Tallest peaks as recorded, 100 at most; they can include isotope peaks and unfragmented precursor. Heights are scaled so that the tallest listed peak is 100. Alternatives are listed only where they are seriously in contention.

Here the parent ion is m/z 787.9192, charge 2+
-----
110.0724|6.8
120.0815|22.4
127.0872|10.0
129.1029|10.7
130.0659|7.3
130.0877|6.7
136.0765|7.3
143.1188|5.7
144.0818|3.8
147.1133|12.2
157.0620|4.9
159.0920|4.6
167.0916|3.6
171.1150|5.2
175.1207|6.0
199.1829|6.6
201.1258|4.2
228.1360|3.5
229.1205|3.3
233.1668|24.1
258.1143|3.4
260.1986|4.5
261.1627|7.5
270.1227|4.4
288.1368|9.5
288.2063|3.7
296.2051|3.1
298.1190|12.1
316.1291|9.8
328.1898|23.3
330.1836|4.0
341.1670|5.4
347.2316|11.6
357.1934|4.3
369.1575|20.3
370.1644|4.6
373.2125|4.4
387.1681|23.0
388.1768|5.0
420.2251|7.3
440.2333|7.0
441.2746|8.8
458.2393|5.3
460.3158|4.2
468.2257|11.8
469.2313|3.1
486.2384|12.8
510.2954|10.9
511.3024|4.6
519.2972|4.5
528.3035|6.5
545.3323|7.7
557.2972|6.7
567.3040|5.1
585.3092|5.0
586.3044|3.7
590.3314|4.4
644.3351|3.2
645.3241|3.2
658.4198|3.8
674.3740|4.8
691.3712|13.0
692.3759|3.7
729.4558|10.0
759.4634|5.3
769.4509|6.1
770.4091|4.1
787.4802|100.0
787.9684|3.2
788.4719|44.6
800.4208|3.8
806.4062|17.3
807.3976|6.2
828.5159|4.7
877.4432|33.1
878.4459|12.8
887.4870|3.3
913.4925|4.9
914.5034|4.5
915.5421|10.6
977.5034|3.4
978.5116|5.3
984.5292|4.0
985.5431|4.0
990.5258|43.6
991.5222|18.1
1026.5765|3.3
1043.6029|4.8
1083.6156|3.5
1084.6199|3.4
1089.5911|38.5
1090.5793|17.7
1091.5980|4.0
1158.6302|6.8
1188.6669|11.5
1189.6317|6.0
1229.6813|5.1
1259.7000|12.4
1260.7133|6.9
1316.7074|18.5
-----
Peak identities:
990.5258,y10
1089.5911,y11
877.4432,y9
387.1681,b3
369.1575,b3-18
991.5222,y10 13C
806.4062,y8
691.3712,y7
486.2384,b4
878.4459,y9 13C
1259.7000,y13
298.1190,b2-18
468.2257,b4-18
1188.6669,y12
316.1291,b2
288.1368,a2
420.2251,y4
1260.7133,y13 13C
175.1207,y1
567.3040,b5-18
585.3092,b5
370.1644,b3-18 13C
159.0920,imm. W
519.2972,y5
590.3314,y6
373.2125,internal TAVT
357.1934,internal WAV
692.3759,y7 13C
469.2313,b4-18 13C
Putative peptide: EWAVVLADTAVTSGR, 0.99
PTMs: none; Monoisotopic mass: 1573.8100 Da; Intensity explained: 38%; Cleavages seen: 11 of 14; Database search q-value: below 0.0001; From protein: SPRY domain-containing protein 4 (SPRYD4, Q8WW59); Protein positions: 73-87

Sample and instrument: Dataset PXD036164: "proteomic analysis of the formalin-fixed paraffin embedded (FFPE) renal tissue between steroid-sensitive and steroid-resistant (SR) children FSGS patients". The biological material was derived from Homo sapiens. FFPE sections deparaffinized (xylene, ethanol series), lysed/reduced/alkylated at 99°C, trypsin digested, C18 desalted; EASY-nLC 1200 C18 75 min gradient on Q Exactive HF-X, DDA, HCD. Protein digestion was performed with trypsin. Precursor fragmentation: HCD.